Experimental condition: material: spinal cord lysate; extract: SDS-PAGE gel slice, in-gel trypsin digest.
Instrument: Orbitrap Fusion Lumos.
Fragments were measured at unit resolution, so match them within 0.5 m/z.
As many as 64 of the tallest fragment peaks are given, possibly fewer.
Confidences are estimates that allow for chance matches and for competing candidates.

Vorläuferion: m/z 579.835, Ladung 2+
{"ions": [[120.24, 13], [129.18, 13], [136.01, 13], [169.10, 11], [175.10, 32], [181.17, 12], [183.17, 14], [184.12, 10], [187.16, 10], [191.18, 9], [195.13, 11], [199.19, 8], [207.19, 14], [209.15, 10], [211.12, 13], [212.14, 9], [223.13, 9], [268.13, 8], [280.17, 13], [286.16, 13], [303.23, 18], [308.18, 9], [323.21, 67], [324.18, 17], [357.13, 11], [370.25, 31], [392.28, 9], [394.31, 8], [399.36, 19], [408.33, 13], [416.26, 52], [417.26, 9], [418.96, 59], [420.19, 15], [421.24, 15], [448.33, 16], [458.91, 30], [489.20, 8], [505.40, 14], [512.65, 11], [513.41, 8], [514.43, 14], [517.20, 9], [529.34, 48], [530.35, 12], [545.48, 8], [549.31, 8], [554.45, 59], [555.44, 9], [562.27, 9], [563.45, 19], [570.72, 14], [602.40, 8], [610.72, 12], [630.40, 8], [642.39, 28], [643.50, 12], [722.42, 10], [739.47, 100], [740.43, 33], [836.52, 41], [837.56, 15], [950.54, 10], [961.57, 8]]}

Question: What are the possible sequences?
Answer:
1) [-17.0265]-QPNPPLILQR (99%)

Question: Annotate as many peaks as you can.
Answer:
- 175.10: y1
- 303.23: y2
- 416.26: y3
- 529.34: y4
- 642.39: y5
- 739.47: y6
- 370.25: y6 2+
- 836.52: y7
- 418.96: y7 2+
- 950.54: y8
- 209.15: b2
- 323.21: b3
- 420.19: b4
- 517.20: b5
- 630.40: b6
- 286.16: y2-NH3
- 722.42: y6-NH3
- 191.18: b2-H2O
- 181.17: a2
- 392.28: a4
- 489.20: a5
- 602.40: a6
- 570.72: parent-H2O 2+
- 417.26: y3 iso1
- 530.35: y4 iso1
- 643.50: y5 iso1
- 740.43: y6 iso1
- 837.56: y7 iso1